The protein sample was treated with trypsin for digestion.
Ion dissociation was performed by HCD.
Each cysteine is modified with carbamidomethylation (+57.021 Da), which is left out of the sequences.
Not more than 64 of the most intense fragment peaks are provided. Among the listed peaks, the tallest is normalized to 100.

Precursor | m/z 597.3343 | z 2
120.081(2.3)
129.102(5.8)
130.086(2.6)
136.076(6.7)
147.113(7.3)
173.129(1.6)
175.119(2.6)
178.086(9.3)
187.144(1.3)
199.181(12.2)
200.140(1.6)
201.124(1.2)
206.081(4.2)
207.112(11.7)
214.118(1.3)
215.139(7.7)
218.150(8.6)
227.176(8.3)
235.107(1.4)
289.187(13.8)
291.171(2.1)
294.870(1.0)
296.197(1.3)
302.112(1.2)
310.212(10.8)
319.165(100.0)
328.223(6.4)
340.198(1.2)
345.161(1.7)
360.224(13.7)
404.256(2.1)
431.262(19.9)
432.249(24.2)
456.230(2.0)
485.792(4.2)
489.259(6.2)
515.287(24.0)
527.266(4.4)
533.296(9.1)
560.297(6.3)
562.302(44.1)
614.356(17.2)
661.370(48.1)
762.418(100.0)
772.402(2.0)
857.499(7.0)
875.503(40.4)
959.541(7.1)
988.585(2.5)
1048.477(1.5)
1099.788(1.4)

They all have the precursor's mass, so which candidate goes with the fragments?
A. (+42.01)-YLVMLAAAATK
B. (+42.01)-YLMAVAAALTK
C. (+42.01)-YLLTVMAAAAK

C fits best.

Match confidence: secure
Ions assigned: 129.102: y1-18, 130.086: y1-17, 136.076: imm(Y), 147.113: y1, 178.086: a1, 187.144: internal LT-28, 199.181: internal LL-28, 200.140: y2-18, 201.124: y2-17, 206.081: b1, 214.118: internal AAA, 215.139: internal LT, 218.150: y2, 227.176: internal LL, 289.187: y3, 291.171: a2, 310.212: internal LLT-18, 319.165: b2, 328.223: internal LLT, 345.161: internal MAAA, 360.224: y4, 404.256: a3, 431.262: y5, 432.249: b3, 485.792: y10-18(2+), 515.287: b4-18, 533.296: b4, 562.302: y6, 614.356: b5-18, 661.370: y7, 762.418: y8, 857.499: y9-18, 875.503: y9, 988.585: y10